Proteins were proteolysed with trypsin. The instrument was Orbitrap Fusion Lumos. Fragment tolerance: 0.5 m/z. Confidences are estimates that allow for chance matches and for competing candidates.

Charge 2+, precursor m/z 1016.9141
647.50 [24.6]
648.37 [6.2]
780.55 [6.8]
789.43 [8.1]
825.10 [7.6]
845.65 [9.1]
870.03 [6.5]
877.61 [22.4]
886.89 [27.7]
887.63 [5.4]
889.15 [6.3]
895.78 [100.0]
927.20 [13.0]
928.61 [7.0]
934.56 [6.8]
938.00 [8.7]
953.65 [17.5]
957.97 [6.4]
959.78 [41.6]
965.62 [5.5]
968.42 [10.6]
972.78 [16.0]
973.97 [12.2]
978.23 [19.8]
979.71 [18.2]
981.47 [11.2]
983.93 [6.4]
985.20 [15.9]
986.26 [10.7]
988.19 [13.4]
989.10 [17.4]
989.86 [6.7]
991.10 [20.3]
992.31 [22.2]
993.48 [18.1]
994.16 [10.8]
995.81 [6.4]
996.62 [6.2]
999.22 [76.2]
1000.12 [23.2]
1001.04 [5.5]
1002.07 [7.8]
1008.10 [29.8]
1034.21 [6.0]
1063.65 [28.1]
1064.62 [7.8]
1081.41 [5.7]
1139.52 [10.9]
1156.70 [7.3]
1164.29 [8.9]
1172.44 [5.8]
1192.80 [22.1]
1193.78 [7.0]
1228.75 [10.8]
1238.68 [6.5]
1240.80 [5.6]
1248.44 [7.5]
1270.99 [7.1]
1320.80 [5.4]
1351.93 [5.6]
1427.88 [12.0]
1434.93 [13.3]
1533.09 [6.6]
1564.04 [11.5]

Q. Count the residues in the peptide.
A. Residues: 17.

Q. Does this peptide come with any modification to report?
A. No modification to report.

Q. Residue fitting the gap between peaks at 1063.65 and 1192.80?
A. Peak-to-peak difference 129.15; matches glutamate (E), residue mass 129.04.

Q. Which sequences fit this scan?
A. QDPEENQEGETENQEEK (0.99)

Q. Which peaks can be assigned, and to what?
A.
mz,ion
647.50,y5
648.37,y5 M+1
877.61,y7
895.78,y15^2
1008.10,prec-H2O^2
1063.65,y9
1064.62,y9 M+1
1139.52,b10-NH3
1156.70,b10
1192.80,y10
1193.78,y10 M+1
1240.80,b11-NH3
1320.80,y11
1434.93,y12
1564.04,y13

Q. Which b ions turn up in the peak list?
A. b10.